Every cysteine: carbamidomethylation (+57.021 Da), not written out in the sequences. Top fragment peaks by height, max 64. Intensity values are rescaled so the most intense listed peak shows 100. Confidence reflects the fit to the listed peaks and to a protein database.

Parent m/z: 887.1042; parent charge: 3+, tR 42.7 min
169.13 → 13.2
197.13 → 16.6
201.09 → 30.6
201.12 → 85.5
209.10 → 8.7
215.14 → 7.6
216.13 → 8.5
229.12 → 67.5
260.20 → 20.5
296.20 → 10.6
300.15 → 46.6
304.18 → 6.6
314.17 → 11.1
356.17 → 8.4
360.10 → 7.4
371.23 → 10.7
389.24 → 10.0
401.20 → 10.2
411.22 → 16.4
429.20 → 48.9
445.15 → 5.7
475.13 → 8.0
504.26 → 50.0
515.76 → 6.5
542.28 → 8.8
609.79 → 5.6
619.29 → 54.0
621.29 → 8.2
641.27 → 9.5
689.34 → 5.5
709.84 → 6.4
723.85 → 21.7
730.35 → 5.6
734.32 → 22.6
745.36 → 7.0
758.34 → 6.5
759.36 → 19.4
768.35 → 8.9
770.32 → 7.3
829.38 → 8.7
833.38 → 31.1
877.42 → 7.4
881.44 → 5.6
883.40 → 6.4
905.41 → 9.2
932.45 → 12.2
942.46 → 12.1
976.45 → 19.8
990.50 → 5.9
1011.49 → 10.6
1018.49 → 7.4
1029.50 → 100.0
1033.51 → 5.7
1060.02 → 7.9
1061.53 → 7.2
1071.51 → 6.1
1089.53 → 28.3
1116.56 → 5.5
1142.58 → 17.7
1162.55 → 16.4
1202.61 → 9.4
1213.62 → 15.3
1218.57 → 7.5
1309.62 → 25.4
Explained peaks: 260.20 (y2+), 389.24 (y3+), 504.26 (y4+), 619.29 (y5+), 734.32 (y6+), 833.38 (y7+), 932.45 (y8+), 1029.50 (y9+), 1142.58 (y10+), 1213.62 (y11+), 942.46 (y16++), 229.12 (b2+), 300.15 (b3+), 429.20 (b4+), 542.28 (b5+), 689.34 (b6+), 1033.51 (b9+), 1162.55 (b10+), 1309.62 (b11+), 723.85 (b12++), 759.36 (b13++), 371.23 (y3-H2O+), 1011.49 (y9-H2O+), 201.12 (a2+), 401.20 (a4+), 169.13 (internal-PV-CO), 197.13 (internal-PV), 201.09 (internal-AE), 209.10 (internal-HA), 216.13 (internal-SK), 296.20 (internal-PVV), 314.17 (internal-LAE), 356.17 (internal-FHA), 360.10 (internal-N(deam)DE), 411.22 (internal-PVVD), 445.15 (internal-VDN(deam)D), 475.13 (internal-DN(deam)DE), 641.27 (internal-PVVDN(deam)D)
Leading candidate: DLAEIFSKEEFHALPVVDN(deam)DELK - 99%
Modifications: deamidation on N19; Elemental formula: C120H183N27O41; Theoretical neutral mass: 2658.3065 Da; Precursor mass error: -5.9 ppm; Intensity explained: 80%; Bonds covered: 19 of 22; From protein: CBS domain containing protein (Fjoh_1068, A5FL09); Taxon: Flavobacterium johnsoniae; Stretches of unproven order: D1-L2, K8-E9, L22-K23

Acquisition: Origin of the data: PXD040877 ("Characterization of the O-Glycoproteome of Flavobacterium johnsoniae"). The specimen is from Flavobacterium johnsoniae UW101. Sample conditions: strain: UW101; material: soluble fraction; extract: SDS-PAGE gel bands, trypsin digest. The digesting enzyme was trypsin. Acquisition was done on Orbitrap Fusion Lumos.